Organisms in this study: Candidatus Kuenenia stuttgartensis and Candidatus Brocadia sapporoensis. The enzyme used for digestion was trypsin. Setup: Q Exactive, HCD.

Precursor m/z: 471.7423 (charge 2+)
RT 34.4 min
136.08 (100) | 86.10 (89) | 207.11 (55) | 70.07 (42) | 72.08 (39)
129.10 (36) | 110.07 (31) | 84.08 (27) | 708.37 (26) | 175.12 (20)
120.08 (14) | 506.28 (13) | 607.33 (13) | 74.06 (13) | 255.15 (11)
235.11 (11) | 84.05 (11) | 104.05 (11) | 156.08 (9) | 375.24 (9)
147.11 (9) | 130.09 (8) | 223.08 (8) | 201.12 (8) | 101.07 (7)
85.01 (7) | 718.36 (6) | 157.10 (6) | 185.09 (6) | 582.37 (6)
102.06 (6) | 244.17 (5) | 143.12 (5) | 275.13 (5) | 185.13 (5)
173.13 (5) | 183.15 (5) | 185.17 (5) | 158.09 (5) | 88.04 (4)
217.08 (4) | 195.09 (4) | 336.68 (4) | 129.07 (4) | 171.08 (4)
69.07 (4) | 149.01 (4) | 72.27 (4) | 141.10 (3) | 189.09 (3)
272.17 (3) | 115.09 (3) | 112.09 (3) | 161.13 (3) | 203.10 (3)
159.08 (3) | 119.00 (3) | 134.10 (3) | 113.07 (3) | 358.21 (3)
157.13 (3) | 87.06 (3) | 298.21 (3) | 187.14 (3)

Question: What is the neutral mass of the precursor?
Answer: The neutral mass is 941.470 Da, from (m/z − 1.00728) × 2.

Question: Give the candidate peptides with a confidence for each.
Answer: AYTTMSIR
Posterior probability: 0.98

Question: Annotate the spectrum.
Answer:
* 136.08 = imm(Y)
* 86.10 = imm(L/I)
* 207.11 = a2
* 708.37 = y6
* 175.12 = y1
* 506.28 = y4
* 607.33 = y5
* 74.06 = imm(T)
* 235.11 = b2
* 104.05 = imm(M)
* 375.24 = y3
* 201.12 = int(SI)
* 185.09 = int(TT-H2O)
* 173.13 = int(SI-CO)
* 158.09 = y1-NH3
* 112.09 = imm(R-NH3)
* 203.10 = int(TT)
* 358.21 = y3-NH3

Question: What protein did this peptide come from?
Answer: Ribbon-helix-helix protein CopG domain-containing protein (KsCSTR_02310, A0A6G7GJ11, Kuenenia stuttgartiensis), residues 2 to 9.